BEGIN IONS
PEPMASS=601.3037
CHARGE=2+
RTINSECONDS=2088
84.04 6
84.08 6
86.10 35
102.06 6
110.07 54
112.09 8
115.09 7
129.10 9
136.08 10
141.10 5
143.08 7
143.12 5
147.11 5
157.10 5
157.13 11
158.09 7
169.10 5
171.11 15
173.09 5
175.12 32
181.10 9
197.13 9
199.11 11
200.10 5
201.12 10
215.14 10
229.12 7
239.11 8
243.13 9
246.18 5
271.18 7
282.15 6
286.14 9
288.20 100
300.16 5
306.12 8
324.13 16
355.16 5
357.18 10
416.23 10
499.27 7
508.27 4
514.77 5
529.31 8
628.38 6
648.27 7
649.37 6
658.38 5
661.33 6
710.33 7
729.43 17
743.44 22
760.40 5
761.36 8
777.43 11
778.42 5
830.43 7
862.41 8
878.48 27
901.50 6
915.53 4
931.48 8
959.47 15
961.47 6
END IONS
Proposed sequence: DAHTQFVDLR
Reliability: 99%
Modified residues: none; Molecular formula: C52H80N16O17; Precursor neutral mass: 1200.593 Da; Order taken from the database: D1-A2, F6-D8
What each peak is: y1 (175.12), y2 (288.20), y5 (649.37), y6 (777.43), y7 (878.48), y8^2+ (508.27), b3 (324.13), y1-NH3 (158.09), y2-NH3 (271.18), y6-NH3 (760.40), y8-H2O^2+ (499.27), b3-H2O (306.12), internal DL-CO (201.12), internal DL (229.12), internal HT (239.11), Imm-Q-NH3 (84.04), Imm-L/I (86.10), Imm-H (110.07), Imm-R-NH3 (112.09)
Likely also present: VGESVTVLPSGR [z=2] - b2 (157.10), b3 (286.14), y4 (416.23), y5 (529.31), y6 (628.38), y7 (729.43)

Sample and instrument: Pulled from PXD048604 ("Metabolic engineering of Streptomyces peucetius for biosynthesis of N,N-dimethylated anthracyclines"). Organism(s): Streptomyces peucetius subsp. caesius. The protein sample was treated with trypsin for digestion. These are HCD spectra acquired on Q Exactive HF.